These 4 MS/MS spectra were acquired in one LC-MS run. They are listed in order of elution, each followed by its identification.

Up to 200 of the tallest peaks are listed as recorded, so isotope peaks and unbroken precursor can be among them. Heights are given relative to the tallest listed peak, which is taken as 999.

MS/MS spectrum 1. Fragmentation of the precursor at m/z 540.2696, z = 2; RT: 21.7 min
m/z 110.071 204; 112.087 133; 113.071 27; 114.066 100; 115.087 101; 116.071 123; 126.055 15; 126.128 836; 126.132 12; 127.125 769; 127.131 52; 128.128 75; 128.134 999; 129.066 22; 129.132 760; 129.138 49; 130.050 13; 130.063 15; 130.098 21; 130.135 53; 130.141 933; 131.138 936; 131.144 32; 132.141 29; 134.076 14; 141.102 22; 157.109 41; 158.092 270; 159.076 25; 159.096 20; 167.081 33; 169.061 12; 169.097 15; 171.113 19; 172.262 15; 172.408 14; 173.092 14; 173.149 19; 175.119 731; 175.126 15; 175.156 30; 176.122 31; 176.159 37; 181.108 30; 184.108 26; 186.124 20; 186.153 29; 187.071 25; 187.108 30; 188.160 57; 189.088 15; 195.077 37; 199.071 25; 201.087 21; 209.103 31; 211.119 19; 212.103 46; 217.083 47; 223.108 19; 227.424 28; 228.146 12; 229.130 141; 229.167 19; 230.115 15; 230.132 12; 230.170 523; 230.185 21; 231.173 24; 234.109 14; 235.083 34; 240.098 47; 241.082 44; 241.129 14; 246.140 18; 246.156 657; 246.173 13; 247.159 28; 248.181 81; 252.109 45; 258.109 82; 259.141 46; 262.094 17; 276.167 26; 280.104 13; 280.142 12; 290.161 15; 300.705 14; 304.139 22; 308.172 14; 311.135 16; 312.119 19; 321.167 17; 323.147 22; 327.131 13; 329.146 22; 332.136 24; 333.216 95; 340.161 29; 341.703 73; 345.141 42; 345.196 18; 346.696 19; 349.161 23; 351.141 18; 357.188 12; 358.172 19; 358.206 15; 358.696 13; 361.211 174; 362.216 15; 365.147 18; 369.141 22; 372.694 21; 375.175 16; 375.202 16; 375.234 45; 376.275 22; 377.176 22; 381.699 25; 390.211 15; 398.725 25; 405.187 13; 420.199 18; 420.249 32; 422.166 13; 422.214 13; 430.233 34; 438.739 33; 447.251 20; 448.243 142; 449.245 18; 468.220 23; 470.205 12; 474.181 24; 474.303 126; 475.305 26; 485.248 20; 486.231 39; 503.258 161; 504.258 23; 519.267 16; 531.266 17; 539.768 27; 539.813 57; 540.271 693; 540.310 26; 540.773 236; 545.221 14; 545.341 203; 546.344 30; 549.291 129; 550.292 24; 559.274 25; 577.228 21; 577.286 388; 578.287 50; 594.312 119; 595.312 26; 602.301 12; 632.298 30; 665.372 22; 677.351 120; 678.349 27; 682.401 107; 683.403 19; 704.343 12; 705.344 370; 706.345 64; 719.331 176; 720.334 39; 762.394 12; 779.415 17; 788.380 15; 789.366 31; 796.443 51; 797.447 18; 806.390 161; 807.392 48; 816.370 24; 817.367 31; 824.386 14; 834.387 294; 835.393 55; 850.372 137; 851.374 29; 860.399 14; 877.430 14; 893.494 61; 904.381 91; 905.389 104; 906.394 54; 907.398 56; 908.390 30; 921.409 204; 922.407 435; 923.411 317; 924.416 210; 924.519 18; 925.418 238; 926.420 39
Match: [+229.1629]-MSEQEAR (prob. 99%)
Modifications: a TMT 6/10/11-plex tag on the N-terminus; Bonds covered: 6 of 6; Protein: BRCA1-A complex subunit RAP80 (UIMC1, Q96RL1); Organism: Homo sapiens
Interpreted peaks:
R-NH3 immonium 112.087
tag reporter 126.128
tag reporter 126.132
tag reporter 127.125
tag reporter 127.131
tag reporter 128.128
tag reporter 128.134
tag reporter 129.132
tag reporter 129.138
tag reporter 130.135
tag reporter 130.141
tag reporter 131.138
tag reporter 131.144
tag reporter+i 132.141
y_1-H2O 157.109
y_1-NH3 158.092
y_1-NH3+i 159.096
int(EA-CO) 173.092
y_1 175.119
y_1+i 176.122
int(SE-CO) 189.088
int(SE-H2O) 199.071
int(EA) 201.087
int(SE) 217.083
y_2-H2O 228.146
y_2-NH3 229.130
int(EQ-CO) 230.115
y_2-NH3+i 230.132
intact tag 230.170
intact tag+i 231.173
int(EQ-H2O) 240.098
y_2 246.156
y_2+i 247.159
int(EQ) 258.109
int(QEA-H2O) 311.135
int(SEQ-H2O) 327.131
int(QEA) 329.146
a_1 333.216
int(SEQ) 345.141
y_3-H2O 357.188
y_3-NH3 358.172
b_1 361.211
b_1+i 362.216
y_3 375.202
a_2 420.249
b_2-H2O 430.233
b_2 448.243
b_2+i 449.245
int(SEQE) 474.181
y_4-H2O 485.248
y_4-NH3 486.231
y_4 503.258
y_4+i 504.258
parent-H2O²⁺ 531.266
parent²⁺ 540.271
parent²⁺+i 540.773
a_3 549.291
a_3+i 550.292
b_3-H2O 559.274
b_3 577.286
b_3+i 578.287
y_5 632.298
a_4 677.351
a_4+i 678.349
b_4 705.344
b_4+i 706.345
y_6 719.331
y_6+i 720.334
a_5 806.390
a_5+i 807.392
b_5-H2O 816.370
b_5-NH3 817.367
b_5 834.387
b_5+i 835.393

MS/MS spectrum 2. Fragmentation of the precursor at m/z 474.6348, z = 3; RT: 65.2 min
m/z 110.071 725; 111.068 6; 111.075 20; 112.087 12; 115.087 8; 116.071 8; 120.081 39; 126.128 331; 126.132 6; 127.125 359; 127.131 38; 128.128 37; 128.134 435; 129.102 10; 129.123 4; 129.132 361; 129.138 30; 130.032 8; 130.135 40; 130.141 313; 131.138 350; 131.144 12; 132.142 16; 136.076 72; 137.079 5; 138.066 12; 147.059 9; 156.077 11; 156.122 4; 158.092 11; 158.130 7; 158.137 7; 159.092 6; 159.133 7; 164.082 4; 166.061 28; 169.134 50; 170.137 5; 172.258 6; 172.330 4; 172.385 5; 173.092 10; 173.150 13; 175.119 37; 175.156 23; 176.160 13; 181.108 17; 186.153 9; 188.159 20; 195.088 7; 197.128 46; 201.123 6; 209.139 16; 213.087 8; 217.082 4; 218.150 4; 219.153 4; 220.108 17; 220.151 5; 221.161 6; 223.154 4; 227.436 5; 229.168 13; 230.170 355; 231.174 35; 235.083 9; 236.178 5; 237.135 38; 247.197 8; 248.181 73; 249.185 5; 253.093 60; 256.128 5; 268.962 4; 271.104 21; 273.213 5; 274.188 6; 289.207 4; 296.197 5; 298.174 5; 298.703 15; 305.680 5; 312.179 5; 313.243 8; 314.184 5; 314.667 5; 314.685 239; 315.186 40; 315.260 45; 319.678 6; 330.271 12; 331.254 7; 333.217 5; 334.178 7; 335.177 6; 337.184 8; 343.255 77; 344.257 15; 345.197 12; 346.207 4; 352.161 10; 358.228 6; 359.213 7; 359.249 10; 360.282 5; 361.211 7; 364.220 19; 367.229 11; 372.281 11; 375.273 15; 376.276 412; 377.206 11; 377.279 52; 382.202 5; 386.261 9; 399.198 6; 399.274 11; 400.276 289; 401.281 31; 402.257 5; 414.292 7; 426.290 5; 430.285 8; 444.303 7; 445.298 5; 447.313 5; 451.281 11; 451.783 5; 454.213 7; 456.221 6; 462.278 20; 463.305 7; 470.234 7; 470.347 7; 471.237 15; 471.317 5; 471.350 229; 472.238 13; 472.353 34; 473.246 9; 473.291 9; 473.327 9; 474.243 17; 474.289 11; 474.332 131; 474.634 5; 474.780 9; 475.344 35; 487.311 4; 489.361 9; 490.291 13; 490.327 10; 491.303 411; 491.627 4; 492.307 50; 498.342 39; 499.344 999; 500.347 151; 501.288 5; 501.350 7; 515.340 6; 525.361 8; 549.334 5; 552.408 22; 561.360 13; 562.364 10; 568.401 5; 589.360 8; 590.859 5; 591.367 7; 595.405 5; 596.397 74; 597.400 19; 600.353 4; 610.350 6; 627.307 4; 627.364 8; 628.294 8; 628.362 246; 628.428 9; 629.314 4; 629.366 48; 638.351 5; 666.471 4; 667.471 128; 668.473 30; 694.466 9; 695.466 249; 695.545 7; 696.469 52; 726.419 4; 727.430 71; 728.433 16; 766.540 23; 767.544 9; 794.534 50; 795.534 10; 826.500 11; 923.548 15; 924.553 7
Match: [+229.1629]-LGVPVVHDK[+229.1629] (prob. 99%)
Modifications: a TMT 6/10/11-plex tag on the N-terminus and a TMT 6/10/11-plex tag on K9; Bonds covered: 8 of 8; Protein: Microtubule cross-linking factor 2 (MTCL2, O94964); Organism: Homo sapiens
Interpreted peaks:
H immonium 110.071
H immonium+i 111.075
tag reporter 126.128
tag reporter 126.132
tag reporter 127.125
tag reporter 127.131
tag reporter 128.128
tag reporter 128.134
tag reporter 129.132
tag reporter 129.138
tag reporter 130.135
tag reporter 130.141
tag reporter 131.138
tag reporter 131.144
tag reporter+i 132.142
int(VP-CO) 169.134
int(VP-CO)+i 170.137
int(VP) 197.128
int(VH-CO) 209.139
intact tag 230.170
intact tag+i 231.174
int(VH) 237.135
int(HD) 253.093
int(VPV) 296.197
y_3-H2O²⁺ 305.680
y_3²⁺ 314.685
y_3²⁺+i 315.186
a_1 315.260
b_1 343.255
b_1+i 344.257
int(VHD) 352.161
y_1-NH3 359.249
y_4²⁺ 364.220
a_2 372.281
y_1 376.276
y_1+i 377.279
b_2 400.276
b_2+i 401.281
y_6²⁺ 462.278
a_3 471.350
a_3+i 472.353
y_2-H2O 473.291
parent³⁺ 474.634
y_2 491.303
y_2+i 492.307
b_3 499.344
b_3+i 500.347
b_3+2i 501.350
a_4 568.401
b_4 596.397
b_4+i 597.400
y_3-H2O 610.350
y_3 628.362
y_3+i 629.366
a_5 667.471
a_5+i 668.473
b_5 695.466
b_5+i 696.469
y_4 727.430
y_4+i 728.433
a_6 766.540
a_6+i 767.544
b_6 794.534
b_6+i 795.534
y_5 826.500
y_6 923.548
y_6+i 924.553

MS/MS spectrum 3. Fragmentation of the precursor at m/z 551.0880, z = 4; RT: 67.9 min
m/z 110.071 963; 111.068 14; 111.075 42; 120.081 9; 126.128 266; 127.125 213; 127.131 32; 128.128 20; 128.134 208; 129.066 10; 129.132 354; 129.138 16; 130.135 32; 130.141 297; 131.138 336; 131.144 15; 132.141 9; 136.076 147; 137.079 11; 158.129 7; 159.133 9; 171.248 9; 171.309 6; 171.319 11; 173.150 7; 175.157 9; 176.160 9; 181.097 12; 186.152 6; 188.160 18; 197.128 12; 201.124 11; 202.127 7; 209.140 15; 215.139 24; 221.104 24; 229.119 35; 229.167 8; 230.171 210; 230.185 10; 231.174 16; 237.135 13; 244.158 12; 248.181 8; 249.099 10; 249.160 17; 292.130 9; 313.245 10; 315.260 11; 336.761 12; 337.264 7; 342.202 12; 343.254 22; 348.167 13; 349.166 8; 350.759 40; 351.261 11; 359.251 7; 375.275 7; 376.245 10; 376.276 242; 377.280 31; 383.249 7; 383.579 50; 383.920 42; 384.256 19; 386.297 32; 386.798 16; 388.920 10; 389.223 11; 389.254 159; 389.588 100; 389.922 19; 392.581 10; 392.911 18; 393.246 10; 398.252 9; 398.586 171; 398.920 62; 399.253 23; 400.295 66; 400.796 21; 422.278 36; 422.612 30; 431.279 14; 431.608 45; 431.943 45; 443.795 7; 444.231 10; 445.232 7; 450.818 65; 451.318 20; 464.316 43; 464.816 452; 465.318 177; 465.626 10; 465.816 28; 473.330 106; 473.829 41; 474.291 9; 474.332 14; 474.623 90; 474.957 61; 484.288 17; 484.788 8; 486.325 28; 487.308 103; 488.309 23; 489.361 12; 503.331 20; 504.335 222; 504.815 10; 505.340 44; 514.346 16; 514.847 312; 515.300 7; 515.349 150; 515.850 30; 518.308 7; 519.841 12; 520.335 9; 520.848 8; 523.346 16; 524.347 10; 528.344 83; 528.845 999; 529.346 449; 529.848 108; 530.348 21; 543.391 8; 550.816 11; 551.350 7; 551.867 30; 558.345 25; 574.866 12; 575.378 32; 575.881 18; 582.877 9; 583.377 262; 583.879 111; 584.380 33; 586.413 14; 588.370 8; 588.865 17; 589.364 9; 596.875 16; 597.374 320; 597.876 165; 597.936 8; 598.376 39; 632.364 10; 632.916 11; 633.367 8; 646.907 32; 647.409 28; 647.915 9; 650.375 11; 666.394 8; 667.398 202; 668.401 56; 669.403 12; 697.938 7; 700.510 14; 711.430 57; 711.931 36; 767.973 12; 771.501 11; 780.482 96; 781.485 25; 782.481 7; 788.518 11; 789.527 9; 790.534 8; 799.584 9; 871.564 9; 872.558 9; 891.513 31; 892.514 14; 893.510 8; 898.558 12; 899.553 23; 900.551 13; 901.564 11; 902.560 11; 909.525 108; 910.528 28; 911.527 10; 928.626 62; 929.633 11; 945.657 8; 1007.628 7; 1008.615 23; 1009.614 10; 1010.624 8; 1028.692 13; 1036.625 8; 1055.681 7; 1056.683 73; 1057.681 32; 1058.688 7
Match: [+229.1629]-LK[+229.1629]VEQHVELYQK[+229.1629] (prob. 99%)
Modifications: a TMT 6/10/11-plex tag on the N-terminus, a TMT 6/10/11-plex tag on K2 and a TMT 6/10/11-plex tag on K12; Bonds covered: 11 of 11; Protein: Transforming growth factor beta-1 proprotein (TGFB1, P01137); Organism: Homo sapiens
Interpreted peaks:
H immonium 110.071
H immonium+i 111.075
tag reporter 126.128
tag reporter 127.125
tag reporter 127.131
tag reporter 128.128
tag reporter 128.134
tag reporter 129.132
tag reporter 129.138
tag reporter 130.135
tag reporter 130.141
tag reporter 131.138
tag reporter 131.144
tag reporter+i 132.141
Y immonium 136.076
Y immonium+i 137.079
int(VE-CO) 201.124
int(HV-CO) 209.140
int(VE) 229.119
intact tag 230.171
intact tag+i 231.174
int(HV) 237.135
y_2-NH3²⁺ 244.158
int(YQ) 292.130
a_1 315.260
int(VEL) 342.202
b_1 343.254
b_2²⁺ 350.759
b_2²⁺+i 351.261
y_1-NH3 359.251
y_1 376.276
y_1+i 377.280
b_6³⁺ 398.586
b_6³⁺+i 398.920
b_6³⁺+2i 399.253
b_3²⁺ 400.295
b_3²⁺+i 400.796
b_7³⁺ 431.608
b_7³⁺+i 431.943
b_4²⁺ 464.816
b_4²⁺+i 465.318
b_4²⁺+2i 465.816
b_8³⁺ 474.623
b_8³⁺+i 474.957
y_2-H2O 486.325
y_2-NH3 487.308
y_2-NH3+i 488.309
y_2 504.335
y_2+i 505.340
b_5-H2O²⁺ 519.841
b_5-NH3²⁺ 520.335
b_5²⁺ 528.845
b_5²⁺+i 529.346
b_5²⁺+2i 529.848
b_5²⁺+3i 530.348
b_6-H2O²⁺ 588.370
b_6-NH3²⁺ 588.865
b_6-NH3²⁺+i 589.364
b_6²⁺ 597.374
b_6²⁺+i 597.876
b_6²⁺+2i 598.376
b_7²⁺ 646.907
b_7²⁺+i 647.409
b_7²⁺+2i 647.915
y_3-NH3 650.375
y_3 667.398
y_3+i 668.401
y_3+2i 669.403
b_2 700.510
b_8²⁺ 711.430
b_8²⁺+i 711.931
b_9²⁺ 767.973
y_4 780.482
y_4+i 781.485
b_3 799.584
y_5-H2O 891.513
y_5-H2O+i 892.514
y_5-H2O+2i 893.510
y_5 909.525
y_5+i 910.528
y_5+2i 911.527
b_4 928.626
b_4+i 929.633
a_5 1028.692
b_5 1056.683
b_5+i 1057.681
b_5+2i 1058.688

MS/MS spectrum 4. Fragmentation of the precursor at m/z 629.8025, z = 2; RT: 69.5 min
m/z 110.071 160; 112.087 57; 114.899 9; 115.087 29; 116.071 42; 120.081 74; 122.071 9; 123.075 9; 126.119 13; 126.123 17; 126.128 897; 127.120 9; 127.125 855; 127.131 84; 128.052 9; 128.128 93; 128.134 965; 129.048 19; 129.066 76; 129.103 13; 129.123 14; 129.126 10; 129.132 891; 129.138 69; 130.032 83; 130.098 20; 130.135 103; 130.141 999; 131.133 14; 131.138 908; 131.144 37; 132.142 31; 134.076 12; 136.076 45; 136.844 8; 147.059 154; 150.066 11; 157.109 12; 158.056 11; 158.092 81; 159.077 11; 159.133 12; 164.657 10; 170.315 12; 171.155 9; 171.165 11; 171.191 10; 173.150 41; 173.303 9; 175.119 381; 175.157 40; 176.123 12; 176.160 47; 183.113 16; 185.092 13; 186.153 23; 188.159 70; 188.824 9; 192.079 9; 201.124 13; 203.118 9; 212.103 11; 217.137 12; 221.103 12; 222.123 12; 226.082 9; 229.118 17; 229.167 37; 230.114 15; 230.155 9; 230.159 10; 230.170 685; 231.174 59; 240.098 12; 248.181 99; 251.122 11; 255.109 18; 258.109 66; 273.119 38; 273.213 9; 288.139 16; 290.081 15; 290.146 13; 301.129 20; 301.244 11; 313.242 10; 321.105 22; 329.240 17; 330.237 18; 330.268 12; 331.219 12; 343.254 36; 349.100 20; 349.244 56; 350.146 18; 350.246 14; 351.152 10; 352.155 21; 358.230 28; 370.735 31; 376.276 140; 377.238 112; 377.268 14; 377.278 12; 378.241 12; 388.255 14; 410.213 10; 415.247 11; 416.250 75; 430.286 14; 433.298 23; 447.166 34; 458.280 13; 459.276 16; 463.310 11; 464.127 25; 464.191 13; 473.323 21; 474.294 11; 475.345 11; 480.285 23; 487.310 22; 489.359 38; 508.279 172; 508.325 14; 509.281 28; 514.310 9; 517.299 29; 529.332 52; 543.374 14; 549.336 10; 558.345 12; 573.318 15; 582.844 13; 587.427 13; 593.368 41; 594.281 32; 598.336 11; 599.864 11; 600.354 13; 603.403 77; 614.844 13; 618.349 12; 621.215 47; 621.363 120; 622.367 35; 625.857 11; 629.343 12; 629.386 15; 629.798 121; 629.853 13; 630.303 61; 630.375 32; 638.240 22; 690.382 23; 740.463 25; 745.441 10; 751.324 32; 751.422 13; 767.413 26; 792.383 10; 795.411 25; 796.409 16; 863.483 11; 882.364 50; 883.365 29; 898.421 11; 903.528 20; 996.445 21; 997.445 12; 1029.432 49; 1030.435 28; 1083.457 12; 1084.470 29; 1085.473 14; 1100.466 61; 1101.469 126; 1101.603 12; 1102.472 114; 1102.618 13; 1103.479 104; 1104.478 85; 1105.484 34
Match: [+229.1629]-FMIC[+71.0371]C[+71.0371]DR (prob. 90%)
Protein: Death-inducer obliterator 1 (DIDO1, Q9BTC0); Organism: Homo sapiens
Interpreted peaks:
R-NH3 immonium 112.087
F immonium 120.081
tag reporter 126.119
tag reporter 126.123
tag reporter 126.128
tag reporter 127.120
tag reporter 127.125
tag reporter 127.131
tag reporter 128.128
tag reporter 128.134
tag reporter 129.126
tag reporter 129.132
tag reporter 129.138
tag reporter 130.135
tag reporter 130.141
tag reporter 131.133
tag reporter 131.138
tag reporter 131.144
tag reporter+i 132.142
y_1-H2O 157.109
y_1-NH3 158.092
y_1 175.119
y_1+i 176.123
intact tag 230.170
intact tag+i 231.174
y_2-NH3 273.119
y_2 290.146
a_1 349.244
a_1+i 350.246
b_1 377.238
b_1+i 378.241
y_3-NH3 447.166
int(C[+71.0371]C[+71.0371]D) 464.127
y_3 464.191
a_2 480.285
b_2 508.279
b_2+i 509.281
a_3 593.368
y_4-NH3 621.215
b_3 621.363
b_3+i 622.367
parent²⁺ 629.798
parent²⁺+i 630.303
y_4 638.240
y_5 751.324
a_4 767.413
b_4 795.411
b_4+i 796.409
y_6 882.364
y_6+i 883.365

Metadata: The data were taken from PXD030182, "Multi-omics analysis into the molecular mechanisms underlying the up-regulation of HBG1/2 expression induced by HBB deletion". The sample derives from Homo sapiens. Sample conditions: strain: HUDEP2; material: cells; mixed conditions: wild type and HBB knockout. Proteins were digested with trypsin. The mass spectrometer used was LTQ Orbitrap, with HCD as the fragmentation method.